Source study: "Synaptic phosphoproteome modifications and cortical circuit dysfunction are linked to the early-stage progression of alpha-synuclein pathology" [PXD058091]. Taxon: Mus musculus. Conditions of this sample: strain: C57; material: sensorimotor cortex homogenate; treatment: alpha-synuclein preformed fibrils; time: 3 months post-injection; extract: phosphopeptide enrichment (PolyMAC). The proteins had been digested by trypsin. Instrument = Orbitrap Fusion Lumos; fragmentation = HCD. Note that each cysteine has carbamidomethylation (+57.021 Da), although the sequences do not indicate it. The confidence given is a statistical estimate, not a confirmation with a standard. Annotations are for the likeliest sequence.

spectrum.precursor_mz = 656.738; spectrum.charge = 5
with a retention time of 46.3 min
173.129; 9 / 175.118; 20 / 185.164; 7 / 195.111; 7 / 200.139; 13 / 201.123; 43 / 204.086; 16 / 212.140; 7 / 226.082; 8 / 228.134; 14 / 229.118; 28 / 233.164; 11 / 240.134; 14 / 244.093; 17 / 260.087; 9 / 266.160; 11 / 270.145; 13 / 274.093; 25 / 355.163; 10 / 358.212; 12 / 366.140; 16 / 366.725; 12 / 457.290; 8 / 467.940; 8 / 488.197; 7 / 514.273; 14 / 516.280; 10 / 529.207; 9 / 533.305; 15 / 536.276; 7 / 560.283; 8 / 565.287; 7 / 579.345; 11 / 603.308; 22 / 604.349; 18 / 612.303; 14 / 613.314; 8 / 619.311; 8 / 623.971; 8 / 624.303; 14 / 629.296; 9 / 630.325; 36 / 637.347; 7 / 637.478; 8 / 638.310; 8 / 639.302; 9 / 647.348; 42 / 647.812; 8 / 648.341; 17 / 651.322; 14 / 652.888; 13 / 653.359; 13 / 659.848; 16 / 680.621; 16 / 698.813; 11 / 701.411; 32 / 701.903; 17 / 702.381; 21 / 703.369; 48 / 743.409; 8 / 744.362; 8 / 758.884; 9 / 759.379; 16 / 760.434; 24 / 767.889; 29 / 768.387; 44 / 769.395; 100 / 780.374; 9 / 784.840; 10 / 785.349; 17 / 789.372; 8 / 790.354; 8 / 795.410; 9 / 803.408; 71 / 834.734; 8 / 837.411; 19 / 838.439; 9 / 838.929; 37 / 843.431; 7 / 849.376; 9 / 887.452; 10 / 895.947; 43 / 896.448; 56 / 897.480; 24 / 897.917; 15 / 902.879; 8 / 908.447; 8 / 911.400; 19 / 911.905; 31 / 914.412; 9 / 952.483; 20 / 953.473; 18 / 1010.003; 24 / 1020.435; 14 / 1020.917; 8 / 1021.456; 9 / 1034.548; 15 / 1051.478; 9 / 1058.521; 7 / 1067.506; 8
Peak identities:
175.12: y1
260.09: int DGS
514.27: y5
516.28: b4-NH3
533.31: b4
565.29: b10-H2O^2
630.33: b5-NH3
647.35: b5
659.85: y13^2
703.37: y14^2
743.41: b6-NH3
758.88: y15-H2O^2
759.38: y23^3
760.43: b6
767.89: y15^2
768.39: y15^2 iso1
769.40: y8
803.41: y16^2
838.93: y17^2
895.95: y18^2
896.45: y18^2 iso1
897.48: y9
952.48: y19^2
1010.00: y20^2
1034.55: y10
Candidates:
  KIYQNIQDGSLDLNAAESGVQHKPSAPQGGR with an M+1 precursor, probability 90%
PTMs: none
Monoisotopic mass: 3277.6440 Da
Bonds covered: 17 of 30
Neutral mass: 3278.654 Da (M+1 peak)
Residues the ladder does not order: K1-Q4, Q7-D8, G9-L11, G19-Q21, P24-A26, P27-G30